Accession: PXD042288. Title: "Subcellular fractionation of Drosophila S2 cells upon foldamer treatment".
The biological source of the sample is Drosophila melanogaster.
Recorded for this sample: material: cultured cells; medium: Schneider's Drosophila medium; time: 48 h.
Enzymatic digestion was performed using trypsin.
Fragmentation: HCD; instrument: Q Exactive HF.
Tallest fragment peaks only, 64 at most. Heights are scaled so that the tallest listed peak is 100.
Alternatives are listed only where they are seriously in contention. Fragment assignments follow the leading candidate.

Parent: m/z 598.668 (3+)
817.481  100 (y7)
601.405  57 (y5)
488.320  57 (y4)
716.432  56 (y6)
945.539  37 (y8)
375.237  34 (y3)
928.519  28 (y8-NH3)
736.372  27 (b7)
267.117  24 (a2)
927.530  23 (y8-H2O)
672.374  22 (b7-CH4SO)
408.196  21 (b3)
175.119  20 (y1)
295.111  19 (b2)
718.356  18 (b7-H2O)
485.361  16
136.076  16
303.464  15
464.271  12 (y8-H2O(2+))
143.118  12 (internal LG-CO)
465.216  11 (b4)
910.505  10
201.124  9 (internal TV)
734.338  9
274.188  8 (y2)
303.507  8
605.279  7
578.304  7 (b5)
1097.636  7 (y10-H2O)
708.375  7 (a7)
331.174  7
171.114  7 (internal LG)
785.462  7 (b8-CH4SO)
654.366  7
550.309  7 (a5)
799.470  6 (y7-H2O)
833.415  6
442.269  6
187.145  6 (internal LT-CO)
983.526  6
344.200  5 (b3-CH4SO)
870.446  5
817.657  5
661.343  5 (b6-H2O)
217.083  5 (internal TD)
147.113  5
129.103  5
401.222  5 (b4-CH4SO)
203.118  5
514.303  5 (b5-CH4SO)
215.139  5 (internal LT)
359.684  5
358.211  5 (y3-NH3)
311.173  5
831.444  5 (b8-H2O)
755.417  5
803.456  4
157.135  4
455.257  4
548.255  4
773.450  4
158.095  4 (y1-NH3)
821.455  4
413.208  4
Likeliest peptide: M(+15.99)FLGLTGLQTDILTVR
Assignment confidence: 0.99
Mods: oxidation on M1
Chemical formula: C80H136N20O24S
Calculated mass: 1792.9757 Da
Intensity explained: 79%
Bond coverage: 13 of 15
Protein match: Proteasome subunit beta type-3 (Prosbeta3, Q9XYN7)
Position in protein: 49-64
Species: Drosophila melanogaster
Precursor neutral mass: 1792.982 Da